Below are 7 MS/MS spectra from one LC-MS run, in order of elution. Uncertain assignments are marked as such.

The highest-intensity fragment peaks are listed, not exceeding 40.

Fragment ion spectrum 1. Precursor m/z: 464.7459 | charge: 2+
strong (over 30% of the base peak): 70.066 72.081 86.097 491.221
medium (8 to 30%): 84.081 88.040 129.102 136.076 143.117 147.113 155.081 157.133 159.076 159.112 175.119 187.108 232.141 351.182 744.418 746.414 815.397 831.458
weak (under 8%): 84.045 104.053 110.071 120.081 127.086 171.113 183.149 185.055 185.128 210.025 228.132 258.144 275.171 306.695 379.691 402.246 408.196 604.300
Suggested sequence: unknown

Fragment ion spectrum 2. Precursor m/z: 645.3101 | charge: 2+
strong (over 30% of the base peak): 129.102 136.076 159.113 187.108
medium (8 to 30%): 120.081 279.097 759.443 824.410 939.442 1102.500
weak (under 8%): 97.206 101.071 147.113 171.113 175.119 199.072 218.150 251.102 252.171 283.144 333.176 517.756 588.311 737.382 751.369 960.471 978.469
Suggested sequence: SVYDSGSLFDAK with an M+1 precursor
P(correct): 0.90
Assignments:
imm F: 120.08
y1-H2O: 129.10
imm Y: 136.08
y1: 147.11
a2: 159.11
b2: 187.11
y2: 218.15
int YD-CO: 251.10
int YD: 279.10
y3: 333.18
y7: 737.38
y8: 824.41
y9: 939.44
y10: 1102.50

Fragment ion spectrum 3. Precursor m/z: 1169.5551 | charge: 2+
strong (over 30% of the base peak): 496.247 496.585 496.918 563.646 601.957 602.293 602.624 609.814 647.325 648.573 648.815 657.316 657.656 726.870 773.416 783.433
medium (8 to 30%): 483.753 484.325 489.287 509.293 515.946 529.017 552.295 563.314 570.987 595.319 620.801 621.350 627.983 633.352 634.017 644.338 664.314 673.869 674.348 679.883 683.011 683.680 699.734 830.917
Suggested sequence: YLC[+57.0215]LNNEGGEELYPSDPVLR
P(correct): 0.55
Assignments:
y4: 484.33
b5: 664.31
y7: 783.43

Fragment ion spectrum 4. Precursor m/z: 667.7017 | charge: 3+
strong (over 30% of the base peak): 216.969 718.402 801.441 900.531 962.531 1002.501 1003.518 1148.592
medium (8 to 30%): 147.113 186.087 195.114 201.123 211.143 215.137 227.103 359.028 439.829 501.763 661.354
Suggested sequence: YKEGIPLVVPEINAETTK
P(correct): 0.60
Assignments:
y1: 147.11
int NA: 186.09
int IP: 211.14
int PE: 227.10
y9²⁺: 501.76
b13-NH3²⁺: 718.40
b7: 801.44
b8: 900.53
y9: 1002.50

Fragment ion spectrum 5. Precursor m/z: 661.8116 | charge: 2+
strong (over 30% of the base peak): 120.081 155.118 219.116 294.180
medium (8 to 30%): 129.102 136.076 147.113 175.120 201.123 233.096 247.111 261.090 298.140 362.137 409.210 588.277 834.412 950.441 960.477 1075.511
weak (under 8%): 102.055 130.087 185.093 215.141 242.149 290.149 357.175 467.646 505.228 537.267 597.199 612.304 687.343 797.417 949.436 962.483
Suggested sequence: M[+15.9949]VDYFLQDFK with an M+1 precursor
P(correct): 0.90
Assignments:
imm F: 120.08
y1-H2O: 129.10
y1-NH3: 130.09
imm Y: 136.08
y1: 147.11
a2: 219.12
int LQ: 242.15
b2: 247.11
y2: 294.18
b3-CH4SO: 298.14
int LQD: 357.18
b3: 362.14
y3: 409.21
y4: 537.27
y6: 797.42
y7: 960.48
y8: 1075.51

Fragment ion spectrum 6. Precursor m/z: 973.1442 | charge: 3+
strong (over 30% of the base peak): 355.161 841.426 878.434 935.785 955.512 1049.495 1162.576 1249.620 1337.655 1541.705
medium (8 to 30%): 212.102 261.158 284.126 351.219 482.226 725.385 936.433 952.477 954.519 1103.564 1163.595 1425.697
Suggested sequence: unidentified

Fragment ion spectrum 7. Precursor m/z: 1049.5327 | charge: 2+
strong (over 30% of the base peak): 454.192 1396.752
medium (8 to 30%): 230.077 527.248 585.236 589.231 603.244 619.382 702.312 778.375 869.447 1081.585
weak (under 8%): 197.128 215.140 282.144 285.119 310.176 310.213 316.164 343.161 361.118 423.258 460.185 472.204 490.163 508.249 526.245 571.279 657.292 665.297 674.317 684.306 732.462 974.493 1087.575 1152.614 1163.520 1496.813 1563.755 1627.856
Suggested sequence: ELGGDMVPFAGYELPVLYK
P(correct): 0.70
Other contenders: DLGGEMVPFAGYELPVLYK - 0.20
Assignments under the best match:
int VP: 197.13
a2: 215.14
int GGD: 230.08
b3-H2O: 282.14
y2: 310.18
int LPV: 310.21
int PFA: 316.16
int LGGD: 343.16
int GGDM: 361.12
y3: 423.26
b5-H2O: 454.19
b5: 472.20
b6-H2O: 585.24
b6: 603.24
y5: 619.38
int PFAGYE: 665.30
a7: 674.32
b7-H2O: 684.31
b7: 702.31
y6: 732.46
y9: 1081.59
y10: 1152.61
y12: 1396.75

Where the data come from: The study asks how marine diatoms respond at the proteome level to scarce zinc and cobalt, and identifies two Zn/Co responsive proteins (ZCRP-A and ZCRP-B). In this dataset, Thalassiosira pseudonana cultures grown with added zinc (no cobalt) or with a range of added cobalt (no zinc) were analysed by label-free global proteomics. Log-phase biomass pooled from duplicate cultures; SDS/HEPES lysis, DTT/iodoacetamide, magnetic bead (SP3-like) cleanup, overnight trypsin digestion; reverse-phase LC-MS/MS on a Q Exactive, technical triplicate injections, spectral counting. Recorded for this sample: organism: Thalassiosira pseudonana; strain: CCMP1335; material: whole cells; treatment: zinc added (no cobalt); time: log phase; medium: EDTA-buffered trace metal seawater medium. Peptides were generated by digestion with trypsin. Acquisition instrument: Q Exactive.